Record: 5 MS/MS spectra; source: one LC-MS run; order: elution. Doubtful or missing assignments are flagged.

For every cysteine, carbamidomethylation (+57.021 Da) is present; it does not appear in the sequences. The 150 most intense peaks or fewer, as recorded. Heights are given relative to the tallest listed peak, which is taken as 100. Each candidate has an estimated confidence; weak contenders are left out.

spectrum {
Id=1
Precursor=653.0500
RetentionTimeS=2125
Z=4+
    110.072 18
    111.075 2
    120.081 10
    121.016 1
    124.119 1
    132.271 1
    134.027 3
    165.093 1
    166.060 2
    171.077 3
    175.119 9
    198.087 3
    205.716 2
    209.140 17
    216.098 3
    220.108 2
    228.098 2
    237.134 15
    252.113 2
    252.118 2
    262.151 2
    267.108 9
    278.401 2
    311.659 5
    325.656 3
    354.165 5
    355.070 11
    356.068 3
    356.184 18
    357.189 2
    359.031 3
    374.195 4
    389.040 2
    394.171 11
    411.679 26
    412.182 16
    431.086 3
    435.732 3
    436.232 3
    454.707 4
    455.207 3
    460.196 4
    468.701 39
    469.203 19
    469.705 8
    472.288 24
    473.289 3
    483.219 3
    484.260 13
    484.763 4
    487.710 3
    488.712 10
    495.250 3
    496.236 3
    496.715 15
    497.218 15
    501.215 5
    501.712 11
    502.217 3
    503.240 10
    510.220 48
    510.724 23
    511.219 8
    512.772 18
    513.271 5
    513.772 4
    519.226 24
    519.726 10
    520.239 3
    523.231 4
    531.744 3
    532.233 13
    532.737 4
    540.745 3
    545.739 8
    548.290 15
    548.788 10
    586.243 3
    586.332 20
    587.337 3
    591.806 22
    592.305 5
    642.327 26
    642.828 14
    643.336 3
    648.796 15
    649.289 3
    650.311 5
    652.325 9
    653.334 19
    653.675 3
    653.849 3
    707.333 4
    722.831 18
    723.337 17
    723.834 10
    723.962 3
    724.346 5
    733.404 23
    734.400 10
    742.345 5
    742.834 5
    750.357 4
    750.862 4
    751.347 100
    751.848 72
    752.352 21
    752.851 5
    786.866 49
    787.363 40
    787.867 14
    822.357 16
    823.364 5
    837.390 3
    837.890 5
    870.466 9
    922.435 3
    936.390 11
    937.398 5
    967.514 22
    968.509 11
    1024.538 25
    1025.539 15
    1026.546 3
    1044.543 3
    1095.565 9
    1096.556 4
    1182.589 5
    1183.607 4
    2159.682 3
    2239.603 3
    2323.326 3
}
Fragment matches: 110.072 (immonium H), 111.075 (immonium H 13C), 120.081 (immonium F), 175.119 (y1), 198.087 (NT-H2O internal), 209.140 (a2), 216.098 (NT internal), 237.134 (b2), 252.118 (b4 2+), 262.151 (y2), 267.108 (HE internal), 325.656 (b5 2+), 354.165 (b6 2+), 356.184 (b3-H2O), 357.189 (b3-H2O 13C), 374.195 (b3), 411.679 (b7 2+), 412.182 (b7 2+ 13C), 435.732 (y7 2+), 436.232 (y7 2+ 13C), 460.196 (b8-NH3 2+), 468.701 (b8 2+), 469.203 (b8 2+ 13C), 469.705 (b8 2+ 13C2), 472.288 (y4), 473.289 (y4 13C), 484.260 (y8 2+), 484.763 (y8 2+ 13C), 503.240 (b4), 510.220 (b9-H2O 2+), 510.724 (b9-H2O 2+ 13C), 512.772 (y9 2+), 513.271 (y9 2+ 13C), 513.772 (y9 2+ 13C2), 519.226 (b9 2+), 519.726 (b9 2+ 13C), 545.739 (b10-H2O 2+), 548.290 (y10 2+), 548.788 (y10 2+ 13C), 586.332 (y5), 587.337 (y5 13C), 591.806 (y11 2+), 592.305 (y11 2+ 13C), 642.327 (y12 2+), 642.828 (y12 2+ 13C), 643.336 (y12 2+ 13C2), 650.311 (b5), 707.333 (b6), 733.404 (y6), 742.345 (y14-NH3 2+), 822.357 (b7), 823.364 (b7 13C), 870.466 (y7), 936.390 (b8), 937.398 (b8 13C), 967.514 (y8), 968.509 (y8 13C), 1024.538 (y9), 1025.539 (y9 13C), 1026.546 (y9 13C2), 1095.565 (y10), 1182.589 (y11)
Interpretation: HVHEFGDNTAGCTSAGPHFNPLSR picked at isotope +1 (0.90)
Cleavages seen: 19 of 23

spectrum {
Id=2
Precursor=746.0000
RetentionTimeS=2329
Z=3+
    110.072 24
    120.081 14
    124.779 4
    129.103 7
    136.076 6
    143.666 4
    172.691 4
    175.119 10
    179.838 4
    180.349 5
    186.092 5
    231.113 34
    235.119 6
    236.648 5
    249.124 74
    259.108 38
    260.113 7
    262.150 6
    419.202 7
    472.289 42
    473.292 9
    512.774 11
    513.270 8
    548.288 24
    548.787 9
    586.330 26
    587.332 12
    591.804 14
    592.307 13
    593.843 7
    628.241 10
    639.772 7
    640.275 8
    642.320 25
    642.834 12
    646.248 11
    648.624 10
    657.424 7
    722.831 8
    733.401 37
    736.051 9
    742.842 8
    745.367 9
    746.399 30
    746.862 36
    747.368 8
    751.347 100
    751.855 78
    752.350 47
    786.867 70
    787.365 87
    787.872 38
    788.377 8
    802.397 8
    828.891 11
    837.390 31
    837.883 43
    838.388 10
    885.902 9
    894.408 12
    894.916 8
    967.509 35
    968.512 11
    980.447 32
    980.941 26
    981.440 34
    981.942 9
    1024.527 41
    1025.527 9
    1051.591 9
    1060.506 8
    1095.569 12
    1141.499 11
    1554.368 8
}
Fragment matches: 110.072 (immonium H), 120.081 (immonium F), 175.119 (y1), 235.119 (PH internal), 236.648 (y4 2+), 249.124 (a2), 259.108 (b2-H2O), 260.113 (b2-H2O 13C), 262.150 (y2), 472.289 (y4), 473.292 (y4 13C), 512.774 (y9 2+), 548.288 (y10 2+), 548.787 (y10 2+ 13C), 586.330 (y5), 587.332 (y5 13C), 591.804 (y11 2+), 592.307 (y11 2+ 13C), 642.320 (y12 2+), 646.248 (b6-H2O), 733.401 (y6), 967.509 (y8), 968.512 (y8 13C), 1024.527 (y9), 1025.527 (y9 13C), 1095.569 (y10)
Interpretation: EFGDNTAGCTSAGPHFNPLSR picked at isotope +1 (0.50) or EFGDN[Deamidated]TAGCTSAGPHFNPLSR (0.40)

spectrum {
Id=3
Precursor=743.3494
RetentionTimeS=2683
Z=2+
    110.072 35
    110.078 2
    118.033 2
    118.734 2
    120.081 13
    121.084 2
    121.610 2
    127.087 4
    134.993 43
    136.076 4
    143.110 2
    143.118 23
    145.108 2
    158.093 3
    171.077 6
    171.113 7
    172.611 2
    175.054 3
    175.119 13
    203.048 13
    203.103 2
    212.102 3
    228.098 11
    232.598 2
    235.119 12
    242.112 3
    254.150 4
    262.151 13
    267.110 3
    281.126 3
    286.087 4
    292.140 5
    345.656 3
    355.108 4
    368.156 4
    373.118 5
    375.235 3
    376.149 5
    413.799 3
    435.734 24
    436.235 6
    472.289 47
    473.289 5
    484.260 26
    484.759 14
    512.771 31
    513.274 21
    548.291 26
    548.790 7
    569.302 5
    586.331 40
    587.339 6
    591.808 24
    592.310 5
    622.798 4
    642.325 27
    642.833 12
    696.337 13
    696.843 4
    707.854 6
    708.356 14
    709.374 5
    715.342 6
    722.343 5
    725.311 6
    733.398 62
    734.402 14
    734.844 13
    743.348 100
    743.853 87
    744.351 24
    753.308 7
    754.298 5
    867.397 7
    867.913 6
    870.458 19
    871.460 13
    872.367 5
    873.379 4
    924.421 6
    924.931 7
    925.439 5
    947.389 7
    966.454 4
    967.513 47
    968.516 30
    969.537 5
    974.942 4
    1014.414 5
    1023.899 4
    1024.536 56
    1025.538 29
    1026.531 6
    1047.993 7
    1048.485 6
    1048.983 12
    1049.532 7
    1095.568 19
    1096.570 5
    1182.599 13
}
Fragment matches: 110.072 (immonium H), 120.081 (immonium F), 121.084 (immonium F 13C), 158.093 (y1-NH3), 175.054 (a1), 175.119 (y1), 203.048 (b1), 212.102 (NP internal), 235.119 (PH internal), 262.151 (y2), 286.087 (b2-H2O), 292.140 (GPH internal), 373.118 (b3-H2O), 375.235 (y3), 435.734 (y7 2+), 436.235 (y7 2+ 13C), 472.289 (y4), 473.289 (y4 13C), 484.260 (y8 2+), 484.759 (y8 2+ 13C), 512.771 (y9 2+), 513.274 (y9 2+ 13C), 548.291 (y10 2+), 548.790 (y10 2+ 13C), 569.302 (y5-NH3), 586.331 (y5), 587.339 (y5 13C), 591.808 (y11 2+), 592.310 (y11 2+ 13C), 642.325 (y12 2+), 733.398 (y6), 734.402 (y6 13C), 734.844 (prec-NH3 2+), 743.348 (prec 2+), 743.853 (prec 2+ 13C), 744.351 (prec 2+ 13C2), 753.308 (b7), 870.458 (y7), 871.460 (y7 13C), 967.513 (y8), 968.516 (y8 13C), 1014.414 (b9), 1024.536 (y9), 1025.538 (y9 13C), 1095.568 (y10), 1096.570 (y10 13C), 1182.599 (y11)
Interpretation: [Acetyl]-CTSAGPHFNPLSR (0.99)
Cleavages seen: 12 of 12

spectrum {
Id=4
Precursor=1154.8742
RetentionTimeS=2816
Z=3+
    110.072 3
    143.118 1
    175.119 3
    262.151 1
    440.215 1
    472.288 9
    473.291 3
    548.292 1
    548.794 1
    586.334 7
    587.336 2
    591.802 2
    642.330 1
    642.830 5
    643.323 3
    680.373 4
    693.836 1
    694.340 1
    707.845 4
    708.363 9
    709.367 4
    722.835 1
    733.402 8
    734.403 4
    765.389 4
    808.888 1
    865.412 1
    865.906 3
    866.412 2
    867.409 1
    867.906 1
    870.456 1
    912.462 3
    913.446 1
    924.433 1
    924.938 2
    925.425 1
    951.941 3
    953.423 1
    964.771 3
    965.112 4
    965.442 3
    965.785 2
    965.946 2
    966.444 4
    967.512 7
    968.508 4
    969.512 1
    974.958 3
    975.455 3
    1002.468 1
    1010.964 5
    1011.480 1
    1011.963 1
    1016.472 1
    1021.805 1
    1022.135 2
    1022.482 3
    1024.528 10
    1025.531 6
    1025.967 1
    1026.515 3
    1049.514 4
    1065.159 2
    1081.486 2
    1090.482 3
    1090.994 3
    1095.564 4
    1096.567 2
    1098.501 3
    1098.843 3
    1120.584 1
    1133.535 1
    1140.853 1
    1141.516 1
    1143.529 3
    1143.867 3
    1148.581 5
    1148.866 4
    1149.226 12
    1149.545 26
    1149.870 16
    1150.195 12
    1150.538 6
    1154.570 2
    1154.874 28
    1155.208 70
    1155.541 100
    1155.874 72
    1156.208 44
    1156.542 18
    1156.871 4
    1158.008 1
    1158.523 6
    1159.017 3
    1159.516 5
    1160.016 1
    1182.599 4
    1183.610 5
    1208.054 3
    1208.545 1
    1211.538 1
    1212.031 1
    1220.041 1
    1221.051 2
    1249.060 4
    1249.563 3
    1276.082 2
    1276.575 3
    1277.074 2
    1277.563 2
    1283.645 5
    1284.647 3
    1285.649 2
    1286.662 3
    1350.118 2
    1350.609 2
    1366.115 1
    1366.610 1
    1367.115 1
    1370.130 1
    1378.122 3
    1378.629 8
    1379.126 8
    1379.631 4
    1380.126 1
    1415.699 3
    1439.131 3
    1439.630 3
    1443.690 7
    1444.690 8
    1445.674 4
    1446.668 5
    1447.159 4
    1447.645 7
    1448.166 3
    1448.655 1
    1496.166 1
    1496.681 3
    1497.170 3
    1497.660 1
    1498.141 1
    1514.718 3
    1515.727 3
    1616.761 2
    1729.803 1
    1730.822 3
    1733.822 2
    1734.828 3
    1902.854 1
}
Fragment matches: 110.072 (immonium H), 175.119 (y1), 262.151 (y2), 472.288 (y4), 473.291 (y4 13C), 548.292 (y10 2+), 548.794 (y10 2+ 13C), 586.334 (y5), 587.336 (y5 13C), 591.802 (y11 2+), 642.330 (y12 2+), 680.373 (a7), 708.363 (b7), 709.367 (b7 13C), 733.402 (y6), 734.403 (y6 13C), 870.456 (y7), 967.512 (y8), 968.508 (y8 13C), 969.512 (y8 13C2), 1024.528 (y9), 1025.531 (y9 13C), 1081.486 (b20-H2O 2+), 1090.482 (b20 2+), 1095.564 (y10), 1096.567 (y10 13C), 1148.866 (prec-H2O 3+), 1154.874 (prec 3+), 1155.208 (prec 3+ 13C), 1155.541 (prec 3+ 13C2), 1155.874 (prec 3+ 13C3), 1182.599 (y11), 1183.610 (y11 13C), 1211.538 (b23-NH3 2+), 1212.031 (b23-NH3 2+ 13C), 1220.041 (b23 2+), 1283.645 (y12), 1284.647 (y12 13C), 1285.649 (y12 13C2), 1378.122 (y25 2+), 1378.629 (y25 2+ 13C), 1379.126 (y25 2+ 13C2), 1379.631 (y25 2+ 13C3), 1439.131 (b27 2+), 1439.630 (b27 2+ 13C), 1443.690 (y13), 1444.690 (y13 13C), 1496.166 (b28 2+), 1496.681 (b28 2+ 13C), 1497.170 (b28 2+ 13C2), 1497.660 (b28 2+ 13C3)
Interpretation: LTEGLHGFHVHEFGDNTAGCTSAGPHFNPLSR (0.85)
Cleavages seen: 13 of 31

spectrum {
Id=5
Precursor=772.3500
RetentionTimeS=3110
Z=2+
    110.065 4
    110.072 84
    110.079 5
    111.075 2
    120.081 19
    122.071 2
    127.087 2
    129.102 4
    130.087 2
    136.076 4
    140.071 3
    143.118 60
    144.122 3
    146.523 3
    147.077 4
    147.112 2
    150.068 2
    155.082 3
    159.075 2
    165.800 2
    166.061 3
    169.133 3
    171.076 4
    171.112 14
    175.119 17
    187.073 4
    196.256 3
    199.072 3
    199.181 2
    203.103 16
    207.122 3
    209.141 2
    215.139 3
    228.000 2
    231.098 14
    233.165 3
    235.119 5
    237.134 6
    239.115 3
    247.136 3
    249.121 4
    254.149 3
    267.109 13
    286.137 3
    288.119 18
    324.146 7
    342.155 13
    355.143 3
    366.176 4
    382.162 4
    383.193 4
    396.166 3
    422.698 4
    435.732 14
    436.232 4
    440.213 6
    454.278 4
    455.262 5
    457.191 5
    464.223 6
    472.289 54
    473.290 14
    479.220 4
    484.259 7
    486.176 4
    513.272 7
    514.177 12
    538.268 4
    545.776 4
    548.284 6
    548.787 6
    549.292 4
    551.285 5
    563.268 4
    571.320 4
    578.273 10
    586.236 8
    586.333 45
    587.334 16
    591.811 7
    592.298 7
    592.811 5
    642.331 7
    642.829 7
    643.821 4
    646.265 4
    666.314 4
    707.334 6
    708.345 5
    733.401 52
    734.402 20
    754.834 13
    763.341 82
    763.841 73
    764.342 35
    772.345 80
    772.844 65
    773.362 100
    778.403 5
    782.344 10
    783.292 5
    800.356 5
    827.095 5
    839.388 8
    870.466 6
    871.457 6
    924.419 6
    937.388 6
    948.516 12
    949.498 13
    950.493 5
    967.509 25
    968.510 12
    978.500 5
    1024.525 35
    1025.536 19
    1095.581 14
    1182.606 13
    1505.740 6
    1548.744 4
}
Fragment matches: 110.072 (immonium H), 111.075 (immonium H 13C), 120.081 (immonium F), 127.087 (GP-CO internal), 155.082 (GP internal), 159.075 (SA internal), 175.119 (y1), 235.119 (PH internal), 435.732 (y7 2+), 436.232 (y7 2+ 13C), 454.278 (y4-H2O), 455.262 (y4-NH3), 472.289 (y4), 473.290 (y4 13C), 484.259 (y8 2+), 548.284 (y10 2+), 548.787 (y10 2+ 13C), 549.292 (y10 2+ 13C2), 586.333 (y5), 587.334 (y5 13C), 591.811 (y11 2+), 642.331 (y12 2+), 642.829 (y12 2+ 13C), 733.401 (y6), 734.402 (y6 13C), 763.341 (prec-H2O 2+), 763.841 (prec-H2O 2+ 13C), 764.342 (prec-H2O 2+ 13C2), 870.466 (y7), 949.498 (y8-H2O), 950.493 (y8-H2O 13C), 967.509 (y8), 968.510 (y8 13C), 1024.525 (y9), 1025.536 (y9 13C), 1095.581 (y10), 1182.606 (y11)
Interpretation: [Carbamyl]-GCTSAGPHFNPLSR (0.90)
Cleavages seen: 10 of 13

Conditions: Species sampled: Homo sapiens. Precursor fragmentation: HCD.